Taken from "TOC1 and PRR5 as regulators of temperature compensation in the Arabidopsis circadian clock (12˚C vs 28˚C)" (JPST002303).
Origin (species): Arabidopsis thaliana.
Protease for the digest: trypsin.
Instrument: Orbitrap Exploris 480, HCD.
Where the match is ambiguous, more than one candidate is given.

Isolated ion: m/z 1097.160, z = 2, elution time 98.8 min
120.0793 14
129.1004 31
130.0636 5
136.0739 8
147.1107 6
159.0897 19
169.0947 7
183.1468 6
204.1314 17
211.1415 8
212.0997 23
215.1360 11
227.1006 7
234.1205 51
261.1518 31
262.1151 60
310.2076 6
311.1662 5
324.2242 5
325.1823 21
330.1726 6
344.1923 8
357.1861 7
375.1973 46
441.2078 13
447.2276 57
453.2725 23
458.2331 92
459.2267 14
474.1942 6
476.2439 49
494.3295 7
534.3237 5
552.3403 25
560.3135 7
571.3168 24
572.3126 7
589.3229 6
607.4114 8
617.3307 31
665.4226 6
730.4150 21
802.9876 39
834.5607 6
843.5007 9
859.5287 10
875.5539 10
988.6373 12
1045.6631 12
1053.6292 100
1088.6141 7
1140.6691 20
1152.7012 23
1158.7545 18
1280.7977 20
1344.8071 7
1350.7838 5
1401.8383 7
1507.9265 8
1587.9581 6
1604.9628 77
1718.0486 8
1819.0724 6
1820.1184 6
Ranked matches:
1) NFLTLPNIKVPLILGIWGGK, probability 99%
Molecular formula: C107H173N25O24 | Calculated mass: 2192.3085 Da | Intensity explained: 85% | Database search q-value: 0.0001 | Order taken from the database: N1-F2, N7-I8, P11-L12
Peaks accounted for: 1053.6292 [y10]; 458.2331 [b4-H2O]; 1604.9628 [y15]; 262.1151 [b2]; 447.2276 [y4]; 234.1205 [a2]; 476.2439 [b4]; 375.1973 [b3]; 802.9876 [y15^2]; 129.1004 [y1-H2O]; 617.3307 [y6]; 261.1518 [y3]; 552.3403 [internal PNIKV]; 571.3168 [b5-H2O]; 212.0997 [internal PN]; 1152.7012 [y11]; 453.2725 [internal PNIK]; 730.4150 [y7]; 325.1823 [internal LPN]; 1280.7977 [y12]; 1140.6691 [b10]; 159.0897 [immonium W]; 204.1314 [y2]; 120.0793 [immonium F]; 215.1360 [internal LT]; 859.5287 [y16^2]; 843.5007 [y8]; 607.4114 [internal PLILGI]; 1718.0486 [y16]; 1507.9265 [y14]; 211.1415 [internal LP]; 494.3295 [internal PLILG]; 560.3135 [y5]; 357.1861 [b3-H2O]; 1587.9581 [y15-NH3]; 310.2076 [internal VPL]; 589.3229 [b5]; 183.1468 [internal LP-CO]; 147.1107 [y1]; 1350.7838 [b12]; 324.2242 [internal PLI]